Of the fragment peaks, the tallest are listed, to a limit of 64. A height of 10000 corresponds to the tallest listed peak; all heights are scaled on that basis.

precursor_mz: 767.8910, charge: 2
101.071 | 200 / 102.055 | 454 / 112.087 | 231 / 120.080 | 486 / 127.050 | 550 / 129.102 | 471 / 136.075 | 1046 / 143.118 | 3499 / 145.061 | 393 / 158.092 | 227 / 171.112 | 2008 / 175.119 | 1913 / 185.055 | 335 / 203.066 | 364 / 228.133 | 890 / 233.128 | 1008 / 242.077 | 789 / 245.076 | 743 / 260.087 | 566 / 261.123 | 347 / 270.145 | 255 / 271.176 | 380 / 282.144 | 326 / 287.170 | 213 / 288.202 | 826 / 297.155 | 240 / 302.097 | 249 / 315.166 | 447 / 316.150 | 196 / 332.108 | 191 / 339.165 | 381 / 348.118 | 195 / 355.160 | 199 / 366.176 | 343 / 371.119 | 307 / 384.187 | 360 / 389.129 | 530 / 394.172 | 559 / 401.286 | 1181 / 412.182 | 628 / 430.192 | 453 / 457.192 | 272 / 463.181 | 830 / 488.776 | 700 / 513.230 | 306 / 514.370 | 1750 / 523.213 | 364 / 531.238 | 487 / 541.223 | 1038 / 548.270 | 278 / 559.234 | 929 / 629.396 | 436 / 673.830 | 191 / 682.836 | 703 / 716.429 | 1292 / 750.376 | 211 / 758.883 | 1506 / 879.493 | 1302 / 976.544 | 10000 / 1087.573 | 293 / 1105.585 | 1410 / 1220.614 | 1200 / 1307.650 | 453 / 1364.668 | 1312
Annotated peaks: E immonium = 102.055; R-17 immonium = 112.087; internal GS-18 = 127.050; Y immonium = 136.075; a2 = 143.118; internal GS = 145.061; y1-17 = 158.092; b2 = 171.112; y1 = 175.119; internal SD-18 = 185.055; internal SD = 203.066; b3 = 228.133; internal PY-28 = 233.128; internal GSD-18 = 242.077; internal DE = 245.076; internal GSD = 260.087; internal PY = 261.123; y2-17 = 271.176; a4 = 287.170; y2 = 288.202; b4-18 = 297.155; b4 = 315.166; internal SDI = 316.150; internal SDE = 332.108; internal GSDE = 389.129; y3 = 401.286; b5-18 = 412.182; b5 = 430.192; internal PYSD = 463.181; y8^2+ = 488.776; y4 = 514.370; a6 = 531.238; b6-18 = 541.223; b6 = 559.234; y5 = 629.396; y12-18^2+ = 673.830; y12^2+ = 682.836; y6 = 716.429; prec-18^2+ = 758.883; y7 = 879.493; y8 = 976.544; y9-18 = 1087.573; y9 = 1105.585; y10 = 1220.614; y11 = 1307.650; y12 = 1364.668
Putative IDs:
1. GLGSDEPYSDILLR: 0.99
Modifications: none | Chemical formula: C67H107N17O24 | Monoisotopic mass: 1533.7675 Da | Error: -0.0 ppm | Explained intensity: 89% | Precursor neutral mass: 1533.767 Da | Residues the ladder does not order: G1-L2

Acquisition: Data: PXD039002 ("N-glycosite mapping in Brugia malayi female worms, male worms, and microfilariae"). Sample species: Brugia malayi. Conditions of this sample: material: whole worms; time: adult male; treatment: PNGase F deglycosylation in 18O water; extract: total tryptic peptides (no enrichment). Enzyme used for proteolysis: trypsin. Tandem mass spectra were obtained on Q Exactive.